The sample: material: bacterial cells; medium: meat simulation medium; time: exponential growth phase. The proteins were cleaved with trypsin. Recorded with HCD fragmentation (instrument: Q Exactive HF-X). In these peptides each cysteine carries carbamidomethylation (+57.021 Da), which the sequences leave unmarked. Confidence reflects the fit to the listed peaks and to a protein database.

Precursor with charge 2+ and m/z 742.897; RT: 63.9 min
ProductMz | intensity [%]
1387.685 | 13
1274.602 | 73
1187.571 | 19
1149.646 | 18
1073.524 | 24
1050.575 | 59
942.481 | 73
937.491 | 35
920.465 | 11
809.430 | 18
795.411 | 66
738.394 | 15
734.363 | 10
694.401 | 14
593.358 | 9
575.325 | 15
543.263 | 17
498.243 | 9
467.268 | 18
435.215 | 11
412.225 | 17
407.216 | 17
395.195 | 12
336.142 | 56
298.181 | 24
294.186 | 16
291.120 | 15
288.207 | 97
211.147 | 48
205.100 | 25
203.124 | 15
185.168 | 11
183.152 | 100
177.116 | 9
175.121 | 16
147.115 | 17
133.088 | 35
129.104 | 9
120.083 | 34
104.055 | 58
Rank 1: FGMVLQDTWLFK
Conf.: firm
Chemical formula: C72H105N15O17S
Theoretical neutral mass: 1483.7534 Da
Intensity explained: 36%
Backbone bonds with an ion: 9 of 11
Protein match: ABC transporter ATP-binding protein (BTBSAS_160006, A0A1D2L2S1)
Residues: 438-449
Neutral mass: 1483.779 Da
Order taken from the database: F1-G2, W9-L10
Peaks accounted for: 147.115 is y1, 294.186 is y2, 593.358 is y4, 694.401 is y5, 809.430 is y6, 937.491 is y7, 1050.575 is y8, 1149.646 is y9, 575.325 is y9^2+, 205.100 is b2, 336.142 is b3, 435.215 is b4, 129.104 is y1-18, 920.465 is y7-17, 407.216 is a4, 104.055 is immonium M, 120.083 is immonium F